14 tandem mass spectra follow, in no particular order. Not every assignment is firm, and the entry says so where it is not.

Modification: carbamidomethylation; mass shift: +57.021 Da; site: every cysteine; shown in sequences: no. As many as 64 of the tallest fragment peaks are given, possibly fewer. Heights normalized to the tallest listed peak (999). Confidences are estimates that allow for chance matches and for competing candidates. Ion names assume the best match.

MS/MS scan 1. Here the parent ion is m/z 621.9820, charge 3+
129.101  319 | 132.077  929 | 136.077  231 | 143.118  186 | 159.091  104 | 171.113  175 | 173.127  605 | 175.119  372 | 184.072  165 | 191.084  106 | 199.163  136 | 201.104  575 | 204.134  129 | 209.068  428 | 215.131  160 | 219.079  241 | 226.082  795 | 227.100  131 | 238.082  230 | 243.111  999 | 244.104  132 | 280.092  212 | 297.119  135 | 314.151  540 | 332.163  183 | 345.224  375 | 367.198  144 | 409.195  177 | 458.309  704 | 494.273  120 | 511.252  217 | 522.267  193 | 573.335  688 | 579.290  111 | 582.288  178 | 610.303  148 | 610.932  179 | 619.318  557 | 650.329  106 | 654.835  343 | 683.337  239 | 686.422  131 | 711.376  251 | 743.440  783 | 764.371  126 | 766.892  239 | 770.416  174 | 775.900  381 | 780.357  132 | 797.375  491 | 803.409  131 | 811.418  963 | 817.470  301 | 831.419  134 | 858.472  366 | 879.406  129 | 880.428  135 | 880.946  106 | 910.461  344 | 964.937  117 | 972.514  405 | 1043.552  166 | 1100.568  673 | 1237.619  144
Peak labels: no assignments
Top hit: none found
Observed mass: 1862.924 Da

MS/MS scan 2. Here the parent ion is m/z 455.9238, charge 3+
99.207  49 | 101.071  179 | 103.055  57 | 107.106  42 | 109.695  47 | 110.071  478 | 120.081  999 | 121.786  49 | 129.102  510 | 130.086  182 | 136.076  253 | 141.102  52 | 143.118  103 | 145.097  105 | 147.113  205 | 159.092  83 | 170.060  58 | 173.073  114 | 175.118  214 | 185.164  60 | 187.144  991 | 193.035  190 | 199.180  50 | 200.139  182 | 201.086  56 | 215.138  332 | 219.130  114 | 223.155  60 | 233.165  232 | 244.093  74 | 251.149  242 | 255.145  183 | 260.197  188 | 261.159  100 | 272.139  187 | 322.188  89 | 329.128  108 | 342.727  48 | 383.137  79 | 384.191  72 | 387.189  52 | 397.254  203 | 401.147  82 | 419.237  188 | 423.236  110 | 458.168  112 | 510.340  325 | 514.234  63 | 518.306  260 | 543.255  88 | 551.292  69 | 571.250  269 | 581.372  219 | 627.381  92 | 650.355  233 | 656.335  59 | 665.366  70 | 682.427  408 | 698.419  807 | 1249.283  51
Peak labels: no assignments
Top hit: unknown
Observed mass: 1364.750 Da

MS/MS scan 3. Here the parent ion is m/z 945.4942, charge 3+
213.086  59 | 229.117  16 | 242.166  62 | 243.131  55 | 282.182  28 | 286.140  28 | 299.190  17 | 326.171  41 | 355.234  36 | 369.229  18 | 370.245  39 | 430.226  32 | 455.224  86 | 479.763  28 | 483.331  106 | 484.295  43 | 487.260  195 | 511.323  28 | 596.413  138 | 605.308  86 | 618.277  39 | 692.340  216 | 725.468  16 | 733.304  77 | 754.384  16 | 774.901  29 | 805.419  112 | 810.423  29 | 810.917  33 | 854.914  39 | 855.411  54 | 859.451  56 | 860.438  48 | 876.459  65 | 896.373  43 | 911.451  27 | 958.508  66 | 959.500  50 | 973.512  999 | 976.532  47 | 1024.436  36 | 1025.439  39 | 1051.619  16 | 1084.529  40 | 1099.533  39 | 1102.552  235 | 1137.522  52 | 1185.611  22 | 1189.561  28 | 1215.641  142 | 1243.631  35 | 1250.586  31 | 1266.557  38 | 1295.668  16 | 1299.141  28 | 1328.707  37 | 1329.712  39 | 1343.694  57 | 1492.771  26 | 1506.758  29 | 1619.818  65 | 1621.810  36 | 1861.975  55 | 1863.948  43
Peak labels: no assignments
Top hit: unknown
Observed mass: 2833.461 Da

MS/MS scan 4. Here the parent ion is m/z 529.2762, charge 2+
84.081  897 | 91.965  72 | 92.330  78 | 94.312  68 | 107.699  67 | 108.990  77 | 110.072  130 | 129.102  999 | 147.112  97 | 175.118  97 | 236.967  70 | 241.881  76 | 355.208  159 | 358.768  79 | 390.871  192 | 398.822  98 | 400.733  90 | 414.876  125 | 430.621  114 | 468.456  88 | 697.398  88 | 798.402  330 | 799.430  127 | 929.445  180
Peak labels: y1 147.112; y3 355.208; y7 798.402; y8 929.445; y1-18 129.102; imm K-17 84.081; imm H 110.072
Top hit: KMEVSQHAK (confidence 90%)
Molecular formula: C44H76N14O14S | Observed mass: 1056.538 Da

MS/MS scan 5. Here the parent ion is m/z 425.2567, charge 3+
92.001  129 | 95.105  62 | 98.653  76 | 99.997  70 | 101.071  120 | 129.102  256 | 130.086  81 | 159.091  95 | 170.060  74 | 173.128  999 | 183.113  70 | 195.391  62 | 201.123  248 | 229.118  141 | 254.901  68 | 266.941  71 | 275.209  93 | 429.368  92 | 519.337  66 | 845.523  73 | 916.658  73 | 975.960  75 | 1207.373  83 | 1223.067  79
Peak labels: y2 275.209; y4 519.337; y8 845.523; b2 201.123; y1-18 129.102; y1-17 130.086; b2-18 183.113; a2 173.128; int LD 229.118
Top hit: TVLDAAALMLKK (confidence 90%)
Molecular formula: C57H104N14O16S | Observed mass: 1272.748 Da

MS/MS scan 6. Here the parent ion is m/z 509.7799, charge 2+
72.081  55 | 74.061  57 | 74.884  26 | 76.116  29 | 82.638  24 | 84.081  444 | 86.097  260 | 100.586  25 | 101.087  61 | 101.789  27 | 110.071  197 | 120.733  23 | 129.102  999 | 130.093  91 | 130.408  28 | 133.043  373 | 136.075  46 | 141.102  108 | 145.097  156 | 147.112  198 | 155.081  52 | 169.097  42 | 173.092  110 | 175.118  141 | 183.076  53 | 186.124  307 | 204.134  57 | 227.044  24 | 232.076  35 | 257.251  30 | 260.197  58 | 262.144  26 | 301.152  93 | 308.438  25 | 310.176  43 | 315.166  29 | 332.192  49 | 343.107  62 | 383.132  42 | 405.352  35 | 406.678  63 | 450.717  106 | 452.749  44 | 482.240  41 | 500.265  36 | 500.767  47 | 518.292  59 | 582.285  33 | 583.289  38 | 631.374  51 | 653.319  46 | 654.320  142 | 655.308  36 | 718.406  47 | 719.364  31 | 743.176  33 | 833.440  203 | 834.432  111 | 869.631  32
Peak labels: y1 147.112; y2 204.134; y3 332.192; y5 518.292; y6 631.374; y7 718.406; y8 833.440; b2 186.124; b3 301.152; y1-18 129.102; y3-17 315.166; b2-17 169.097; p-18^2+ 500.767; imm V 72.081; imm K-17 84.081; imm L/I 86.097
Top hit: GKDSLSVQGK (confidence 95%)
Molecular formula: C42H75N13O16 | Observed mass: 1017.545 Da

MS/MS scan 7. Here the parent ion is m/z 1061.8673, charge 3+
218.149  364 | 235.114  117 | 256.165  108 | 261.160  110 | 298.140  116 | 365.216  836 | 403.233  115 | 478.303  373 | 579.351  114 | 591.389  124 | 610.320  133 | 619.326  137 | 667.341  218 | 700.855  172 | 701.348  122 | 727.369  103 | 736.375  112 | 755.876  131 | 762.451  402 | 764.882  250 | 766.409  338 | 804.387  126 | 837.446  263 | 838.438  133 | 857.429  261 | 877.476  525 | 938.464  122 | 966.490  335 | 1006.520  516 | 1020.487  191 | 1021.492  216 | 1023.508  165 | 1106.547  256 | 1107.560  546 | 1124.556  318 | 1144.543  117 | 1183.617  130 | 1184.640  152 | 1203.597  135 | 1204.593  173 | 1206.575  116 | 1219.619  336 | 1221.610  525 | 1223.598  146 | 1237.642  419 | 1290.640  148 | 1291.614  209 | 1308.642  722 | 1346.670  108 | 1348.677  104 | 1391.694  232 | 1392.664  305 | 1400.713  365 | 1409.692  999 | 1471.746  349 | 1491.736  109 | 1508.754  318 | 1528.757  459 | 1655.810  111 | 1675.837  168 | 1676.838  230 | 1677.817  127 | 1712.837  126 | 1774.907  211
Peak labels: no assignments
Top hit: no confident match
Observed mass: 3182.580 Da
A peptide near this m/z would explain some peaks: SSEILHVAEGTLYAGFVTSNTENGNLLFAK (3+, m/z 1061.53): y2 218.149; y3 365.216; y4 478.303; y5 591.389; b6 667.341; y7 762.451; b7 766.409; b8 837.446; b9 966.490; b10 1023.508; b11 1124.556; b12 1237.642; b13 1400.713; b14 1471.746; b15 1528.757; b16 1675.837; b17 1774.907

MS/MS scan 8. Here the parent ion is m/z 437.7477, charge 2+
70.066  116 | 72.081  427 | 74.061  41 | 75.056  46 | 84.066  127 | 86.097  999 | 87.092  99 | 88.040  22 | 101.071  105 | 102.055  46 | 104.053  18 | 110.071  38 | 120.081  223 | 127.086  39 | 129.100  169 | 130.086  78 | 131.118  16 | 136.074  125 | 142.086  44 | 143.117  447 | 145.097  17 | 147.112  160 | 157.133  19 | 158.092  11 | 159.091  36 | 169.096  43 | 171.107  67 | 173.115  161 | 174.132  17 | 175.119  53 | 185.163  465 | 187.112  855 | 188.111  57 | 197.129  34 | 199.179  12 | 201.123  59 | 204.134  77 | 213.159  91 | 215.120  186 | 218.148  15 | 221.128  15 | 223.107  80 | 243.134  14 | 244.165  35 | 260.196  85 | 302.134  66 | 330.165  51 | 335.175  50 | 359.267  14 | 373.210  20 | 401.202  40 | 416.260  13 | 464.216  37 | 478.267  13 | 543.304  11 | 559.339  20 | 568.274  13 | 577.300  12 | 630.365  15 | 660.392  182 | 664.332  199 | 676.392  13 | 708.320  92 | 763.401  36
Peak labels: y1 147.112; y2 260.196; y3 359.267; y5 559.339; y6 660.392; y1-17 130.086; a1 88.040; int TAE 302.134; int VTAE 401.202; imm V 72.081; imm T 74.061; imm L/I 86.097; imm E 102.055
Top hit: DVTAEVLK (confidence 60%); else other (confidence 40%)
Observed mass: 873.481 Da

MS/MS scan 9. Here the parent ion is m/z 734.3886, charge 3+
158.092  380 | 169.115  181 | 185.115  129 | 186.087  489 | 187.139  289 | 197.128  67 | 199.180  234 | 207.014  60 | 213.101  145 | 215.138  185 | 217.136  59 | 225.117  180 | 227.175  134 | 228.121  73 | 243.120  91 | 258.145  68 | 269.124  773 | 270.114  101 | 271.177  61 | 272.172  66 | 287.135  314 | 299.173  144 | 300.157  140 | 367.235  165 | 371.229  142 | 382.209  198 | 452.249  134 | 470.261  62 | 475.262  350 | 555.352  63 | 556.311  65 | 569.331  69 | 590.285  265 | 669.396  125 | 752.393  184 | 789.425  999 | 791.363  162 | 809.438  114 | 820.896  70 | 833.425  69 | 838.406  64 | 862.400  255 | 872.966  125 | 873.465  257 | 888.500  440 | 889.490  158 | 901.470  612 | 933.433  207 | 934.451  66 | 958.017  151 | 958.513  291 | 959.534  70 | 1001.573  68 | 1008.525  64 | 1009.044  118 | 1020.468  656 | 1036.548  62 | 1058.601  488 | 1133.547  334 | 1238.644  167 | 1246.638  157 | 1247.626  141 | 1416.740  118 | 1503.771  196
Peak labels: no assignments
Top hit: not identified
Observed mass: 2200.144 Da

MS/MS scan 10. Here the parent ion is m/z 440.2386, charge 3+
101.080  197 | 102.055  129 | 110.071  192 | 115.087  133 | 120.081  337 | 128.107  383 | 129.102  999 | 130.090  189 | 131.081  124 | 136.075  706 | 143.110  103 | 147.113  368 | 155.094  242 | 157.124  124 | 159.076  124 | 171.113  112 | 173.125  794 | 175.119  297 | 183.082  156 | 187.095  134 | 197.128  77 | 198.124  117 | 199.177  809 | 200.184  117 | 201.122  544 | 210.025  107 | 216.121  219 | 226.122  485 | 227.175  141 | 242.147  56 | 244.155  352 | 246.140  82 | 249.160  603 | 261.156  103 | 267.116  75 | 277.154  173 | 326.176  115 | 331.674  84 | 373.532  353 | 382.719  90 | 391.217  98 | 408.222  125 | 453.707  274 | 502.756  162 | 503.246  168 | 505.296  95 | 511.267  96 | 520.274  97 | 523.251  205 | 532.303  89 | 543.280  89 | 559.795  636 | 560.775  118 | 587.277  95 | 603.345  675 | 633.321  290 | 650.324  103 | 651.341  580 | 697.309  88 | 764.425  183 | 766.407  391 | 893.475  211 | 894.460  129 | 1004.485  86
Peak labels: y1 147.113; y5 532.303; y6 603.345; y8^2+ 408.222; b10^2+ 543.280; y1-18 129.102; b3-18^2+ 187.095; imm F 120.081
Top hit: KFDLPDAGQISK (confidence 60%); else other (confidence 40%)
Observed mass: 1317.694 Da

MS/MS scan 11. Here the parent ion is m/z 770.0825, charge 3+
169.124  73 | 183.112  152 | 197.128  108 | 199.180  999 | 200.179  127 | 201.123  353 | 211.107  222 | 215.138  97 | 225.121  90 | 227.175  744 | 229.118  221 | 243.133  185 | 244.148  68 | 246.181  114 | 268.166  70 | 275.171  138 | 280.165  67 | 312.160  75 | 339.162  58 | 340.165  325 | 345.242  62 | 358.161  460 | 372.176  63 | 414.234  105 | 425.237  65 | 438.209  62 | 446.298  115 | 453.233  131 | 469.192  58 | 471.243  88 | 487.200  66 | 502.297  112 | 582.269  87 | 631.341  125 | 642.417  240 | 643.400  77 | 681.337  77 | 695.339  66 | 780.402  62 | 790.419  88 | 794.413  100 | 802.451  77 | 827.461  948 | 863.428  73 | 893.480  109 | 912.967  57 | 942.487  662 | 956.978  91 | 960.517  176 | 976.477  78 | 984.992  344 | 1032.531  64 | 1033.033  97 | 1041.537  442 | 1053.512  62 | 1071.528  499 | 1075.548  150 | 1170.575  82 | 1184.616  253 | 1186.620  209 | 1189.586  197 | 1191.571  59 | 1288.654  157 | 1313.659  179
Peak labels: no assignments
Top hit: unassigned
Observed mass: 2307.226 Da

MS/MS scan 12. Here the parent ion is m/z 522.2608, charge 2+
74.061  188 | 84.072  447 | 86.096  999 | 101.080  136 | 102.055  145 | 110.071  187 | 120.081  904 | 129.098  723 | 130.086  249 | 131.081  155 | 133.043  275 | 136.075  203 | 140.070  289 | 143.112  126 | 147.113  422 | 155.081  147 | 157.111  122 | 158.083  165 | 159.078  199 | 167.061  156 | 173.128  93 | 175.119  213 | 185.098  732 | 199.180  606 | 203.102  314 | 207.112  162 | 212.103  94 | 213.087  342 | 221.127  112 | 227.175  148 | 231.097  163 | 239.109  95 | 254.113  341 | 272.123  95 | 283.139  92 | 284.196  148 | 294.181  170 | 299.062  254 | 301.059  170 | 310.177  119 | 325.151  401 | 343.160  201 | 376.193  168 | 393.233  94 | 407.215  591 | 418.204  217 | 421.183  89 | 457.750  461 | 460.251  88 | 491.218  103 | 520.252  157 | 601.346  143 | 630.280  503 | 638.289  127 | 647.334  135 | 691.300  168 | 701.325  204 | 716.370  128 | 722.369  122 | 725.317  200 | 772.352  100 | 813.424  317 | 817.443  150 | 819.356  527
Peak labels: y1 147.113; y2 294.181; y5 601.346; y6 716.370; y7 813.424; y7^2+ 407.215; b2 231.097; y1-17 130.086; b2-18 213.087; a1 102.055; a2 203.102; int PDAH 421.183; int PDAHV 520.252; imm T 74.061; imm H 110.071; imm F 120.081
Top hit: ETPDAHVFK (confidence 80%); else other (confidence 20%)
Observed mass: 1042.507 Da

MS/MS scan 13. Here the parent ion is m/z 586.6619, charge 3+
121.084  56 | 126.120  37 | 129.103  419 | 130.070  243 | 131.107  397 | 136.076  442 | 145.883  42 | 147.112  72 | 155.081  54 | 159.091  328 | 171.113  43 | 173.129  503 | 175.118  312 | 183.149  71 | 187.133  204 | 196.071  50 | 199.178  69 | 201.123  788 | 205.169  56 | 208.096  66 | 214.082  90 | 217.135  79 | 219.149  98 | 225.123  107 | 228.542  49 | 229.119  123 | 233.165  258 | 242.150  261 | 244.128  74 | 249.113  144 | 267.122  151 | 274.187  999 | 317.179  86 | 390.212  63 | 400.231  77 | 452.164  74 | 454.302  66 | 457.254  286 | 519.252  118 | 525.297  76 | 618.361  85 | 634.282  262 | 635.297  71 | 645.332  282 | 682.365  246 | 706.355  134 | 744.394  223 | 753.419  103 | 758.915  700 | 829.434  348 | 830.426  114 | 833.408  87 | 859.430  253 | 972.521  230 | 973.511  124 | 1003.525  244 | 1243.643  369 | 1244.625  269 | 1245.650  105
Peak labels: y1 175.118; y2 274.187; y6 706.355; y9 1003.525; y13^2+ 758.915; b2 242.150; b2-17 225.123; imm Y 136.076
Top hit: IQPFRLPSLGPYDVR (confidence 75%); else other (confidence 25%)
Observed mass: 1756.964 Da

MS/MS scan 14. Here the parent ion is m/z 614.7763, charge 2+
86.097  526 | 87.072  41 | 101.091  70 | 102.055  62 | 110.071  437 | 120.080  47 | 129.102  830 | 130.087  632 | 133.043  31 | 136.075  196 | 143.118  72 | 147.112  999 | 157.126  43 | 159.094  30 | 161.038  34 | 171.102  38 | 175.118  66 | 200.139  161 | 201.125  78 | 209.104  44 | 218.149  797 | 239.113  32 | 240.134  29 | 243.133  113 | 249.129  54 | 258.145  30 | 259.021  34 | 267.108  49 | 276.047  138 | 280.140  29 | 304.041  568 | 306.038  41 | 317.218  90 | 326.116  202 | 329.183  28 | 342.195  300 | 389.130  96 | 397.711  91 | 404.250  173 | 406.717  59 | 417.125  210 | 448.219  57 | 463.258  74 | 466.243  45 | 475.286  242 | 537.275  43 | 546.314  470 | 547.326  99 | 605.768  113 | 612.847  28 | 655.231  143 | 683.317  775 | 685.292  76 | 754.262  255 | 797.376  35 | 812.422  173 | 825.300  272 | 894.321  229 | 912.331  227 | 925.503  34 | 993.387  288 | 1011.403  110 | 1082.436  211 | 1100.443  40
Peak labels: no assignments
Top hit: not identified
Observed mass: 1227.538 Da

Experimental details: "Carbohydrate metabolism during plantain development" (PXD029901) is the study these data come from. Biological source: Musa AAB Group. Fruit pulp proteomes of two plantain banana cultivars were followed from bunch emergence to maturity to study starch and sugar synthesis and breakdown. Five plants per cultivar were sampled repeatedly, one fruit per plant, at successive weeks after bunch emergence (6 to 12 weeks analysed by proteomics), combined with metabolite quantification and flux modelling. Recorded for this sample: material: fruit pulp; extract: phenol extraction, ammonium acetate precipitation, tryptic digest. Protease for the digest: trypsin. Spectrometer: Q Exactive.